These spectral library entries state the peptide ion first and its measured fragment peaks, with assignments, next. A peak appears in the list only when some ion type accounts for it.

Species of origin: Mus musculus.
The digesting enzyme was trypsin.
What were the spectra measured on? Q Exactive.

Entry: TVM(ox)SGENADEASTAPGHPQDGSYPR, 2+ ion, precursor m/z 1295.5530
272.171 10 y2
579.285 74 y5
694.310 7 y6
919.422 100 y8
1056.480 5 y9
1112.961 5 y22-H2O++
1113.496 8 y10
1121.441 5 b11
1193.532 5 y11-NH3
1210.554 92 y11
1263.563 16 y12-H2O
1281.581 18 y12
1382.639 12 y13
1469.664 22 y14
1540.716 12 y15
1669.745 12 y16
1671.704 8 b17
1784.766 5 y17
Match probability: 99%

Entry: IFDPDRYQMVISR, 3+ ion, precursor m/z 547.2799
120.080 27 immonium F
136.074 3 immonium Y
175.118 11 y1
233.164 29 a2
245.123 4 y2-NH3
358.209 1 y3-NH3
369.186 2 int. PDR
375.233 5 y3
474.301 5 y4
526.785 13 y8++
584.296 2 y9++
605.341 5 y5
623.818 3 y10-H2O++
624.314 7 y10-NH3++
632.823 100 y10++
660.307 3 int. PDRYQ
681.826 2 y11-NH3++
690.337 15 y11++
733.399 3 y6
763.870 14 y12++
791.341 2 int. PDRYQM
896.461 7 y7
1035.526 2 y8-NH3
1150.568 1 y9-NH3
1151.565 1 y9-NH3 13C
Match probability: 99%